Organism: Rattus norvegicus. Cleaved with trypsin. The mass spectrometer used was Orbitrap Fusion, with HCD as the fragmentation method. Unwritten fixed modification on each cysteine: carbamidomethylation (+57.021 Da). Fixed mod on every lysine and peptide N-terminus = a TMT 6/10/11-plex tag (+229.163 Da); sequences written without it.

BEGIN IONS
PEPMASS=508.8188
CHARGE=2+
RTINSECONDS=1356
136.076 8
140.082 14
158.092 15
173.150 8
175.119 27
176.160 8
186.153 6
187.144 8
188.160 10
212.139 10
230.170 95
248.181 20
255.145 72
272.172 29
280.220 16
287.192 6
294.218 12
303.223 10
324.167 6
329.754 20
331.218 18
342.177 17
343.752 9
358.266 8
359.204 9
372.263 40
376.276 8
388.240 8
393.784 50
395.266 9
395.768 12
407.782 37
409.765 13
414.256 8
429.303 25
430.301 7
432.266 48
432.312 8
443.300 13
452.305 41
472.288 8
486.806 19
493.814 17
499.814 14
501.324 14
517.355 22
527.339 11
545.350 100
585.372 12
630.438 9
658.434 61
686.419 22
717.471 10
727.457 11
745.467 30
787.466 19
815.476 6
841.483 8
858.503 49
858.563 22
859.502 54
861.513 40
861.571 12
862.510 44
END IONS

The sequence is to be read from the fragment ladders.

With a charge of 2+, the precursor at m/z 508.8188 amounts to 1015.623 Da as a neutral molecule.

Series: y; read from: C-terminus; start: water plus a proton (19.018):
y1 175.119: +156.101 = R
y2 272.172: +97.053 = P
y3 359.204: +87.032 = S
y4 472.288: +113.084 = L/I
y5 585.372: +113.084 = L/I
y6 686.419: +101.047 = T
From the last y ion to the whole peptide (MH+): 330.21 = T with the terminal +229.16

b ions, from the N-terminus, starting at a proton (1.007):
b1 331.218: +330.211 = T with the terminal +229.16
b2 432.266: +101.048 = T
b3 545.350: +113.084 = L/I
b4 658.434: +113.084 = L/I
b5 745.467: +87.033 = S
Between the last b ion and the whole peptide (MH+ - H2O): 253.15 = possibly P + R

Record: peptide TTLLSPR, matched; mass 1015.623 Da, calculated. The masses do not tell L from I, so that choice is not read from the ladders.

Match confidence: confident, 99%
Annotation: 175.119: y1+, 272.172: y2+, 359.204: y3+, 472.288: y4+, 585.372: y5+, 686.419: y6+, 331.218: b1+, 432.266: b2+, 545.350: b3+, 658.434: b4+, 745.467: b5+, 158.092: y1-NH3+, 255.145: y2-NH3+, 342.177: y3-NH3+, 414.256: b2-H2O+, 527.339: b3-H2O+, 727.457: b5-H2O+, 303.223: a1+, 517.355: a3+, 630.438: a4+, 717.471: a5+, 499.814: precursor-H2O++, 230.170: tag ion